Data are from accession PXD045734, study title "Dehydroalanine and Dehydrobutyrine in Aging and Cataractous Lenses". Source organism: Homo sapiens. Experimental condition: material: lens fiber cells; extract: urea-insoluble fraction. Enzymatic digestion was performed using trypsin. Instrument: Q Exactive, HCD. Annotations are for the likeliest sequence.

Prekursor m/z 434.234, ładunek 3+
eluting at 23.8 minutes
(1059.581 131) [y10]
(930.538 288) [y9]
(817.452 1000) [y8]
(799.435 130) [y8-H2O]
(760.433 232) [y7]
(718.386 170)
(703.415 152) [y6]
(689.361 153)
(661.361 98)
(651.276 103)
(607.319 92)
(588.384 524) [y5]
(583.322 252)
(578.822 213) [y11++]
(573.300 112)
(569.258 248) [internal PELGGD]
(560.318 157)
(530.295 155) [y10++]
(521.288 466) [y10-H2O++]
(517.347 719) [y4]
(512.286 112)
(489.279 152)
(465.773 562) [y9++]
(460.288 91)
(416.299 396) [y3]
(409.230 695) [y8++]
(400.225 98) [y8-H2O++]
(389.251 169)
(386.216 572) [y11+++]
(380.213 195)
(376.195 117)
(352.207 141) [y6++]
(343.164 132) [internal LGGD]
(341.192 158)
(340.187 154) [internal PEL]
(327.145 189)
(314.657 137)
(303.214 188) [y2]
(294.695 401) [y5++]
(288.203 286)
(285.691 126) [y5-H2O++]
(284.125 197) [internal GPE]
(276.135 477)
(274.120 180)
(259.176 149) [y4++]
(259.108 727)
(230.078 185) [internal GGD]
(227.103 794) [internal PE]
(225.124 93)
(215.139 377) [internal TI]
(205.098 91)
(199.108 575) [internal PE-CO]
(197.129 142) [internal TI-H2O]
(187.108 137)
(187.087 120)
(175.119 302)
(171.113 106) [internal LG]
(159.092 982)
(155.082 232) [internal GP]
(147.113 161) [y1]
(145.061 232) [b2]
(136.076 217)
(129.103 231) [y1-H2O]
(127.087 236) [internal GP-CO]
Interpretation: SGPELGGDATIRK, near certain, 99%
Molecular formula: C54H93N17O20; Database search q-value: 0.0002; Protein match: Mineralization regulator ANKH (ANKH, Q9HCJ1); Residues: 224-236; Neutral mass: 1299.680 Da; Order not fixed by the main ion series: S1-G2